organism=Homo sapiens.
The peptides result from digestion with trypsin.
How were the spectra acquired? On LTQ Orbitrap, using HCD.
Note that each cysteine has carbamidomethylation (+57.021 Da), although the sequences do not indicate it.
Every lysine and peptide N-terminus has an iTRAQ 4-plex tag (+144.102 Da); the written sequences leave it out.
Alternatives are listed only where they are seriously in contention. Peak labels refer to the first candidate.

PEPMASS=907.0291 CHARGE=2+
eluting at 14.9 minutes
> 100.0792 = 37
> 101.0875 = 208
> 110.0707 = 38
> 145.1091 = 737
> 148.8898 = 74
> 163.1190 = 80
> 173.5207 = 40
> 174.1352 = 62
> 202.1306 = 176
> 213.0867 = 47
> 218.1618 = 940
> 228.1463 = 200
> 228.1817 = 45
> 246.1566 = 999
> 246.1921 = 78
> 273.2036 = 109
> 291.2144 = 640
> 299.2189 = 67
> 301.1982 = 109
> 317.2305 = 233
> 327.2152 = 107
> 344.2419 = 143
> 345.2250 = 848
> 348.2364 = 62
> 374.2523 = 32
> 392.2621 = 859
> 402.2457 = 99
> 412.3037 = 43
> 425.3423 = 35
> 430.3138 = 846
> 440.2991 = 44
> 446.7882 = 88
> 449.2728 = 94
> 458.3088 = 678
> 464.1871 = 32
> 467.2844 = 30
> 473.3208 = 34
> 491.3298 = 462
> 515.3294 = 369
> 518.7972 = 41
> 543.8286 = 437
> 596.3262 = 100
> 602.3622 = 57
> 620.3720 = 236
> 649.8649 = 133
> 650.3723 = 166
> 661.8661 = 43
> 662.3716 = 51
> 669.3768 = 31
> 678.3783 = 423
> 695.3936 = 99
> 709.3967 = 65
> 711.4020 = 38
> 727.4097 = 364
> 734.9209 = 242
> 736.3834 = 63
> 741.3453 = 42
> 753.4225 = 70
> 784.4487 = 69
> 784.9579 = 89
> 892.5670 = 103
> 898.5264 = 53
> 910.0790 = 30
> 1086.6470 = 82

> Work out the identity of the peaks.
y1 +K (291.21), y2 +T (392.26), y3 +V (491.33), y4 +E (620.37), y5 +K (892.57), y7 +GH (1086.65), y7^2+ (543.83), y9^2+ +PD (649.86), y10^2+ +G (678.38), y11^2+ +I (734.92), y12^2+ +V (784.45), b1 +T (246.16), b2 +V (345.23), b3 +I (458.31), b4 +G (515.33), b6 +PD (727.41), b10^2+ (661.87), b11^2+ +V (711.40), y1-H2O (273.20), y2-H2O (374.25), y3-H2O (473.32), y4-H2O (602.36), y10-H2O^2+ (669.38), b2-H2O (327.22), b3-H2O (440.30), b6-H2O (709.40), a1 (218.16), a2 (317.23), a3 (430.31), internal PD (213.09), internal KE (402.25), internal GHK (467.28), internal GHKE (596.33), imm H (110.07), tag ion (145.11), y9^2+ iso1 (650.37), b10^2+ iso1 (662.37)

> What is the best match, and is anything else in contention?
{"TVIGPDGHKEVTK": "high, 99%"}

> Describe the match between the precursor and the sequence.
Calculated m/z: 907.0308; error: -1.9 ppm.